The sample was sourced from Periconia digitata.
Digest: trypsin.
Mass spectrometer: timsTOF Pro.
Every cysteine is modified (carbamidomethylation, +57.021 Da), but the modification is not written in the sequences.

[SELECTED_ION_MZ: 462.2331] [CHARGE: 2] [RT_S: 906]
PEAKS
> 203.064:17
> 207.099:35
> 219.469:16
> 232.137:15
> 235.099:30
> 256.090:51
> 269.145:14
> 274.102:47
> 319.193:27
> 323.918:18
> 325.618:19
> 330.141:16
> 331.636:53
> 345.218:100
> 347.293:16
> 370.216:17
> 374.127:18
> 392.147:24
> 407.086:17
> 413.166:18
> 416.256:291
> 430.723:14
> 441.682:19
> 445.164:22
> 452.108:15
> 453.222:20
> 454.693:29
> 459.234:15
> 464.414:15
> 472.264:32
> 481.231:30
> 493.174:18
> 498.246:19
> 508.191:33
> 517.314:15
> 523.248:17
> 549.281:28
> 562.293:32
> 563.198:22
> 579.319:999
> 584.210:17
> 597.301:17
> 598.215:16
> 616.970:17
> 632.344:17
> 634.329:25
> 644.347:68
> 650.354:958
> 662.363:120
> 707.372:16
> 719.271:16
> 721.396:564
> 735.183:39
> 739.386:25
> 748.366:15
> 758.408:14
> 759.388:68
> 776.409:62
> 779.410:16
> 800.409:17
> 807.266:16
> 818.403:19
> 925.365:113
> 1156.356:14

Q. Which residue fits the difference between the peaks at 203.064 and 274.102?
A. The spacing comes out at 71.038. That corresponds to alanine (A), residue mass 71.037.

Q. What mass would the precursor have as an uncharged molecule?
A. 922.452 Da [(m/z − 1.00728) × 2].

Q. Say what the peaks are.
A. y2 +GR = 232.14, y3 +L = 345.22, y4 +A = 416.26, y5 +Y = 579.32, y6 +A = 650.35, y7 +A = 721.40, b2 +DS = 203.06, b3 +A = 274.10, b5 +AY = 508.19, y5-NH3 = 562.29, b3-H2O = 256.09, precursor-H2O²⁺ = 453.22

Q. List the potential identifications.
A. DSAAYALGR
Match probability: 99%
Competing matches: nothing close
Probably co-isolated: FNIETTAK [z=2] - y3 = 319.19, y5 = 549.28, y6 = 662.36, y7 = 776.41